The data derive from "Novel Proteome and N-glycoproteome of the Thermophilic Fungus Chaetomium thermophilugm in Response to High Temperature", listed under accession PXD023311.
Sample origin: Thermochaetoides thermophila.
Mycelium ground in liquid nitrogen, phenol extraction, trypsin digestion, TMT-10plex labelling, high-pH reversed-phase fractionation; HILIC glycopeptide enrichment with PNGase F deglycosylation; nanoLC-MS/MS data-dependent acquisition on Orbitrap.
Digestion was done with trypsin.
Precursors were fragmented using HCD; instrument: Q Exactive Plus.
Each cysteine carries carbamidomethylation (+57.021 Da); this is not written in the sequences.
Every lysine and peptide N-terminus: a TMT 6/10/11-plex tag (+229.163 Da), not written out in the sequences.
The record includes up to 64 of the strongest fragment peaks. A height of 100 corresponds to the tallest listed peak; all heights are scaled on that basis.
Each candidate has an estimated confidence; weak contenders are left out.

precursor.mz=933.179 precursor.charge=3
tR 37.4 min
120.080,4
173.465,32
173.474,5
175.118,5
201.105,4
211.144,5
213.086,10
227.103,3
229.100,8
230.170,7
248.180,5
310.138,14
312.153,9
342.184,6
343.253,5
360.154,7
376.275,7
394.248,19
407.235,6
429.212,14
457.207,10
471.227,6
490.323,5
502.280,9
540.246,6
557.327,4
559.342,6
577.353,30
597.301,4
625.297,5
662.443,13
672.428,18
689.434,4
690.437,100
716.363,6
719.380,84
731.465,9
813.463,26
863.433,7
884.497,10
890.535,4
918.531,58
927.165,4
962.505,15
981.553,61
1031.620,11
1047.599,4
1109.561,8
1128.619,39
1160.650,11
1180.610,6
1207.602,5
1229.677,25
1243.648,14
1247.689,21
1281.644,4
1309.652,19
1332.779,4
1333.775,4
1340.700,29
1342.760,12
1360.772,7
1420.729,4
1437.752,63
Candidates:
* LFSIPMLESLPPDFPAPTLPVMR - near certain
Modified residues: only the fixed ones
Elemental formula: C129[13C]4H210N27[15N]O33S2
Calculated mass: 2796.5161 Da
Explained intensity: 80%
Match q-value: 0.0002
Protein's organism: Chaetomium thermophilum
Annotation:
120.080,4 imm. F
173.465,32 unknown
173.474,5 unknown
175.118,5 y(1)
201.105,4 internal PM-CO
211.144,5 internal IP
213.086,10 internal PD
227.103,3 unknown
229.100,8 internal PM
230.170,7 cleaved tag
248.180,5 unknown
310.138,14 internal PPD
312.153,9 unknown
342.184,6 internal IPM
343.253,5 b(1)
360.154,7 internal PDF
376.275,7 unknown
394.248,19 unknown
407.235,6 y(7)++
429.212,14 unknown
457.207,10 internal PPDF
471.227,6 internal PMLE
490.323,5 b(2)
502.280,9 y(4)
540.246,6 unknown
557.327,4 unknown
559.342,6 b(3)-H2O
577.353,30 b(3)
597.301,4 unknown
625.297,5 internal PPDFPA
662.443,13 a(4)
672.428,18 b(4)-H2O
689.434,4 unknown
690.437,100 b(4)
716.363,6 unknown
719.380,84 y(13)++
731.465,9 unknown
813.463,26 y(7)
863.433,7 unknown
884.497,10 y(8)
890.535,4 a(6)
918.531,58 b(6)
927.165,4 prec-H2O+++
962.505,15 unknown
981.553,61 y(9)
1031.620,11 b(7)
1047.599,4 unknown
1109.561,8 unknown
1128.619,39 y(10)
1160.650,11 b(8)
1180.610,6 unknown
1207.602,5 unknown
1229.677,25 b(9)-H2O
1243.648,14 y(11)
1247.689,21 b(9)
1281.644,4 unknown
1309.652,19 unknown
1332.779,4 a(10)
1333.775,4 a(10) isotope
1340.700,29 y(12)
1342.760,12 b(10)-H2O
1360.772,7 b(10)
1420.729,4 y(13)-NH3
1437.752,63 y(13)